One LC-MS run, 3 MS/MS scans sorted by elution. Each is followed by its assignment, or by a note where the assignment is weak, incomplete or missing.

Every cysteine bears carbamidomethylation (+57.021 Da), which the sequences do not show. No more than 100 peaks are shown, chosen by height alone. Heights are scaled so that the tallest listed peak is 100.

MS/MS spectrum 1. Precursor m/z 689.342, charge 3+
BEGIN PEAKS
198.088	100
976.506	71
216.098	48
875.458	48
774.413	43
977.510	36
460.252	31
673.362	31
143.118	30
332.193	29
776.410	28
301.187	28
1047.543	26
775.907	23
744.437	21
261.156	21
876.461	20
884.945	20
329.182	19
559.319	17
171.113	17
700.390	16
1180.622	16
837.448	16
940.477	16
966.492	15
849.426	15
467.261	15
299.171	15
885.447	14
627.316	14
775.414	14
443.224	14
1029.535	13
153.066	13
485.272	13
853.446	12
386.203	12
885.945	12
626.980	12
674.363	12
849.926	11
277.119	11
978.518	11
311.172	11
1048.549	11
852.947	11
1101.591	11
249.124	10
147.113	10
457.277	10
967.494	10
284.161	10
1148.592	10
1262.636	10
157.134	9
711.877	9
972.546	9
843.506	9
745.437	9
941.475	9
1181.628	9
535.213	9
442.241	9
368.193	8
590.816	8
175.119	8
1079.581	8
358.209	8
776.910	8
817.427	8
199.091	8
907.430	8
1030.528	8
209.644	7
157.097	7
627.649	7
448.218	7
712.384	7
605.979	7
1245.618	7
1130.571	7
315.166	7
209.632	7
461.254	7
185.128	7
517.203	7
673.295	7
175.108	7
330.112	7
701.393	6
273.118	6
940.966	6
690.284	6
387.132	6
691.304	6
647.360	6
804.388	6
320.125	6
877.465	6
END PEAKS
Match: GSALGVN(+0.98)GFNTATTTNVQANK
Estimated confidence: 95%
Explained intensity: 61%; Precursor neutral mass: 2065.004 Da
Interpreted peaks:
143.118,int(LG-CO)
147.113,y_1
157.097,int(GV)
157.134,int(AL-CO)
171.113,int(LG)
185.128,int(AL)
198.088,b_3-H2O
199.091,b_3-H2O 13C
216.098,b_3
261.156,y_2
299.171,int(VQA)
301.187,a_4
311.172,b_4-H2O
315.166,y_3-NH3
320.125,int(N(+0.98)GF)
329.182,b_4
332.193,y_3
358.209,a_5
368.193,b_5-H2O
386.203,b_5
442.241,y_4-H2O
443.224,y_4-NH3
457.277,a_6
460.252,y_4
461.254,y_4 13C
467.261,b_6-H2O
485.272,b_6
559.319,y_5
673.362,y_6
674.363,y_6 13C
774.413,y_7
775.414,y_7 13C
804.388,b_9
875.458,y_8
876.461,y_8 13C
877.465,y_8 13C2
976.506,y_9
977.510,y_9 13C
978.518,y_9 13C2
1029.535,y_10-H2O
1047.543,y_10
1048.549,y_10 13C
1130.571,y_11-H2O
1148.592,y_11
1245.618,y_12-NH3
1262.636,y_12

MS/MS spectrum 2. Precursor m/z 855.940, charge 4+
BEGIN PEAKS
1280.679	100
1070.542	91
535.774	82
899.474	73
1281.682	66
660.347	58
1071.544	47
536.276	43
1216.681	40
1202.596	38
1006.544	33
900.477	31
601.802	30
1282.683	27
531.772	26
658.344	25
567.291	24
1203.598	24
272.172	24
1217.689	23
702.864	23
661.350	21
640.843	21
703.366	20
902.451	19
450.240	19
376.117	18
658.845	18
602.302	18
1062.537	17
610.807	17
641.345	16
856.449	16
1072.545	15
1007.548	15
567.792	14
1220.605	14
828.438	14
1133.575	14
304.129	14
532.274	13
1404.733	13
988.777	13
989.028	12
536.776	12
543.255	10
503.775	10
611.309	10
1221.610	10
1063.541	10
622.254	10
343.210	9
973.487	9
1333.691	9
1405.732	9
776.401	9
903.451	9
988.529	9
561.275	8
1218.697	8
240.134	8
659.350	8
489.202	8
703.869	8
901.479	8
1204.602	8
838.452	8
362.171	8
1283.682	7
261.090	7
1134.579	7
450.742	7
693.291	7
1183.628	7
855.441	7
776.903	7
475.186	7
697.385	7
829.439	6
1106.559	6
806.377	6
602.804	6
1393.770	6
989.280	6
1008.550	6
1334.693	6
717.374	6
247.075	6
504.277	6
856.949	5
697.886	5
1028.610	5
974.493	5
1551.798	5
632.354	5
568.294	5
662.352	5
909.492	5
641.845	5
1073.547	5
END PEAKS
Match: REQFVPAAYASLAFVDMEIPLPAGQNM(+15.99)LAPR with an M+2 precursor
Estimated confidence: 99%
Explained intensity: 93%; Precursor neutral mass: 3419.731 Da (M+2 peak)
Interpreted peaks:
240.134,int(PAA)
247.075,int(DM)
261.090,int(ME)
272.172,y_2
343.210,y_3
362.171,int(FVD)
376.117,int(DME)
450.240,b_8^2+
450.742,b_8^2+ 13C
475.186,int(VDME)
489.202,int(DMEI)
503.775,y_10-CH4SO^2+
504.277,y_10-CH4SO^2+ 13C
531.772,b_9^2+
532.274,b_9^2+ 13C
535.774,y_10^2+
536.276,y_10^2+ 13C
536.776,y_10^2+ 13C2
561.275,b_4
567.291,b_10^2+
567.792,b_10^2+ 13C
568.294,b_10^2+ 13C2
601.802,b_11-H2O^2+
602.302,b_11-H2O^2+ 13C
602.804,b_11-H2O^2+ 13C2
610.807,b_11^2+
611.309,b_11^2+ 13C
632.354,a_5
640.843,y_12^2+
641.345,y_12^2+ 13C
641.845,y_12^2+ 13C2
658.344,b_12-H2O^2+
658.845,b_12-H2O^2+ 13C
659.350,b_12-H2O^2+ 13C2
660.347,b_5
661.350,b_5 13C
662.352,b_5 13C2
697.385,y_13^2+
697.886,y_13^2+ 13C
702.864,b_13^2+
703.366,b_13^2+ 13C
703.869,b_13^2+ 13C2
717.374,y_6
776.401,b_14^2+
776.903,b_14^2+ 13C
828.438,b_7
829.439,b_7 13C
838.452,y_8-CH4SO
855.441,parent^4+
899.474,b_8
900.477,b_8 13C
901.479,b_8 13C2
902.451,y_8
903.451,y_8 13C
909.492,y_9-CH4SO
973.487,y_9
974.493,y_9 13C
1006.544,y_10-CH4SO
1007.548,y_10-CH4SO 13C
1008.550,y_10-CH4SO 13C2
1062.537,b_9
1063.541,b_9 13C
1070.542,y_10
1071.544,y_10 13C
1072.545,y_10 13C2
1073.547,y_10 13C3
1133.575,b_10
1134.579,b_10 13C
1183.628,y_11
1202.596,b_11-H2O
1203.598,b_11-H2O 13C
1204.602,b_11-H2O 13C2
1216.681,y_12-CH4SO
1217.689,y_12-CH4SO 13C
1218.697,y_12-CH4SO 13C2
1220.605,b_11
1221.610,b_11 13C
1280.679,y_12
1281.682,y_12 13C
1282.683,y_12 13C2
1283.682,y_12 13C3
1333.691,b_12
1334.693,b_12 13C
1393.770,y_13
1404.733,b_13
1405.732,b_13 13C
1551.798,b_14

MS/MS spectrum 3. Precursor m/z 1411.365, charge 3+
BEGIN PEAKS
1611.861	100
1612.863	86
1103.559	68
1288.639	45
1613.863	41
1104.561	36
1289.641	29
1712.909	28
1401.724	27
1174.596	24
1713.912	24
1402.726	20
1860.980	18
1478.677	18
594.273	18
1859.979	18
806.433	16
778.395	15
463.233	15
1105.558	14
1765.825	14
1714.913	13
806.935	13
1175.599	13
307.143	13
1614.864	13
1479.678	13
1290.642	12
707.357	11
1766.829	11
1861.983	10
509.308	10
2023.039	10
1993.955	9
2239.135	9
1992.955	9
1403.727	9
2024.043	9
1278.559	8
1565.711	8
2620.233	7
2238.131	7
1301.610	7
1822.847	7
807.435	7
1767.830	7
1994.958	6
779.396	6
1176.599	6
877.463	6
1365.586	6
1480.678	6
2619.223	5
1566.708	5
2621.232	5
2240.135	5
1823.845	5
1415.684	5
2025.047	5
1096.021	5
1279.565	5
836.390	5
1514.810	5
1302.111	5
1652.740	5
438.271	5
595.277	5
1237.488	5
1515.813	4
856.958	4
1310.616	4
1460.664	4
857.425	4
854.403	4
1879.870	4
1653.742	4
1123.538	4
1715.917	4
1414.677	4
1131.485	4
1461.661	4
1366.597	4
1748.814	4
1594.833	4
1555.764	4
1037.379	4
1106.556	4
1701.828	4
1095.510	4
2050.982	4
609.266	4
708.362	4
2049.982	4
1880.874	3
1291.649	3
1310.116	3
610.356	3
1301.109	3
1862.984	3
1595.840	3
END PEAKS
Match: LKPDQM(+15.99)QGGCFSISSLGGLGGTYFTPIINAPEVAIMGVCK with an M+2 precursor
Estimated confidence: 70%
Not ruled out: LKPDQM(+15.99)QGGCFSISSLGGIGGTYFTPIINAPEVAIMGVCK with an M+2 precursor, probability 30%
I/L variants: identical fragment masses.
Precursor neutral mass: 4231.073 Da (M+2 peak)
Interpreted peaks, assuming the first:
307.143,y_2
438.271,int(PIIN)
463.233,y_4
509.308,int(PIINA)
594.273,y_5
595.277,y_5 13C
707.357,y_6
708.362,y_6 13C
778.395,y_7
779.396,y_7 13C
806.433,y_15^2+
806.935,y_15^2+ 13C
807.435,y_15^2+ 13C2
856.958,y_16^2+
857.425,b_7
877.463,y_8
1095.510,b_22-H2O^2+
1103.559,y_10
1104.561,y_10 13C
1105.558,y_10 13C2
1106.556,y_10 13C3
1131.485,b_10
1174.596,y_11
1175.599,y_11 13C
1176.599,y_11 13C2
1278.559,b_11
1279.565,b_11 13C
1288.639,y_12
1289.641,y_12 13C
1290.642,y_12 13C2
1291.649,y_12 13C3
1301.109,b_25-H2O^2+
1301.610,b_25-NH3^2+
1302.111,b_25-NH3^2+ 13C
1310.116,b_25^2+
1310.616,b_25^2+ 13C
1365.586,b_12
1366.597,b_12 13C
1401.724,y_13
1402.726,y_13 13C
1403.727,y_13 13C2
1414.677,b_13-CH4SO
1415.684,b_13-CH4SO 13C
1460.664,b_13-H2O
1461.661,b_13-H2O 13C
1478.677,b_13
1479.678,b_13 13C
1480.678,b_13 13C2
1514.810,y_14
1515.813,y_14 13C
1555.764,b_30-NH3^2+
1565.711,b_14
1566.708,b_14 13C
1594.833,y_15-NH3
1595.840,y_15-NH3 13C
1611.861,y_15
1612.863,y_15 13C
1613.863,y_15 13C2
1614.864,y_15 13C3
1652.740,b_15
1653.742,b_15 13C
1701.828,b_16-CH4SO
1712.909,y_16
1713.912,y_16 13C
1714.913,y_16 13C2
1715.917,y_16 13C3
1748.814,b_16-NH3
1765.825,b_16
1766.829,b_16 13C
1767.830,b_16 13C2
1822.847,b_17
1823.845,b_17 13C
1859.979,y_17
1860.980,y_17 13C
1861.983,y_17 13C2
1862.984,y_17 13C3
1879.870,b_18
1880.874,b_18 13C
1992.955,b_19
1993.955,b_19 13C
1994.958,b_19 13C2
2023.039,y_18
2024.043,y_18 13C
2025.047,y_18 13C2
2049.982,b_20
2050.982,b_20 13C
2238.131,y_21
2239.135,y_21 13C
2240.135,y_21 13C2
2619.223,b_25
2620.233,b_25 13C
2621.232,b_25 13C2

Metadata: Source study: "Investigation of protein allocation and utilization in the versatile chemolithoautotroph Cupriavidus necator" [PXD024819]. organism=Cupriavidus necator H16. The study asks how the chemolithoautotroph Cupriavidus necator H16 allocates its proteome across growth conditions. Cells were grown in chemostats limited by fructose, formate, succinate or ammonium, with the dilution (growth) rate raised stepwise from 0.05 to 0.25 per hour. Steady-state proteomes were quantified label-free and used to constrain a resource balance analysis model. Experimental condition: strain: H16 (DSM 428); genome: GCA_000009285.2; material: whole cells; setting: chemostat steady state; medium: minimal medium, ammonium limitation (fructose carbon source); dilution rate: 0.25 per hour. Digest: trypsin. The spectra come from Q Exactive HF, and fragmentation was by HCD.